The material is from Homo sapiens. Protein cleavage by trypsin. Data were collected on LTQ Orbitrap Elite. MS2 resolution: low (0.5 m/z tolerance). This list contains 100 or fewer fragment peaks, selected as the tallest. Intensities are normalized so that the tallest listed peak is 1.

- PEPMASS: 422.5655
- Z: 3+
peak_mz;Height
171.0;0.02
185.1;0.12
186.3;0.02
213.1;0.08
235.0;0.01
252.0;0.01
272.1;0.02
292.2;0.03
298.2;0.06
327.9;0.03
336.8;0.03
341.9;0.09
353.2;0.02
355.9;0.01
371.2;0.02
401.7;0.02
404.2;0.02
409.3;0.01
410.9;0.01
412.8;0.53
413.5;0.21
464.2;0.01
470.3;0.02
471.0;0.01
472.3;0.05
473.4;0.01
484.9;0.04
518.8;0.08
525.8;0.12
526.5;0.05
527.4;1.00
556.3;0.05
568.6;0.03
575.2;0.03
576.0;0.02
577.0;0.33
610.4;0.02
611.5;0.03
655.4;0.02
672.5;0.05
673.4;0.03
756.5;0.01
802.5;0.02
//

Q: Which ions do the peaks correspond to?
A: 298.2 [y2 +FK[+4.0251]], 556.3 [y4 +EE], 470.3 [y7++ +HFV], 527.4 [y8++ +N], 577.0 [y9++ +V], 213.1 [b2 +LV], 611.5 [b5 +NHF], 484.9 [b8++ +VEE], 185.1 [a2]

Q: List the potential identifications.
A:
#1 LVNHFVEEFK[+4.0251] (prob. 99%)

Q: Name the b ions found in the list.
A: b2, b5 and b8.